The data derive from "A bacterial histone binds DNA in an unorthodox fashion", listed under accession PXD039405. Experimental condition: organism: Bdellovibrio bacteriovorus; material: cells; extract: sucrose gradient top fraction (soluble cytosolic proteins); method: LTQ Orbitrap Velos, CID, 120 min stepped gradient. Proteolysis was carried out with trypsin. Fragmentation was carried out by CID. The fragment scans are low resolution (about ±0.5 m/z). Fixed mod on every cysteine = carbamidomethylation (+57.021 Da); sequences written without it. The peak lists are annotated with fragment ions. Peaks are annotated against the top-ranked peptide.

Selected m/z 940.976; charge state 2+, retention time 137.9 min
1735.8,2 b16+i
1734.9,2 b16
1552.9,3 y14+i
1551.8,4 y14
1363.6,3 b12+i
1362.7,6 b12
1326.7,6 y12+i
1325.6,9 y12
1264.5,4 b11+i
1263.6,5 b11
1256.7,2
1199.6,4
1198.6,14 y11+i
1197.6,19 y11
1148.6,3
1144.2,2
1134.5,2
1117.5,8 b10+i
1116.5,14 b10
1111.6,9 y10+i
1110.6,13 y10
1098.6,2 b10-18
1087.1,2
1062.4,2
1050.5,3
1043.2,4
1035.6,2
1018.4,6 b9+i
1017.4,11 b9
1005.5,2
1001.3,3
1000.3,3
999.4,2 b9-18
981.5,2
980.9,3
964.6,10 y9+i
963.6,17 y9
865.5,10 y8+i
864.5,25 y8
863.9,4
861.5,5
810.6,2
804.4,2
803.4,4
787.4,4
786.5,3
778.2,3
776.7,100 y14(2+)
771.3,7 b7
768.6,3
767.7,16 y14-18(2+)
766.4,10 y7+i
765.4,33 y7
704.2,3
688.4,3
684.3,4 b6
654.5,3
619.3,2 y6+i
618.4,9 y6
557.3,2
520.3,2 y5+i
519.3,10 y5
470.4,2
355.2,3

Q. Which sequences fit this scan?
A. DVDPEQSFVVFVDSAVK, 90%

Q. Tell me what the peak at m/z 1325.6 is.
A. m/z 1325.6 is y12: the last 12 residues (QSFVVFVDSAVK), charge 1+.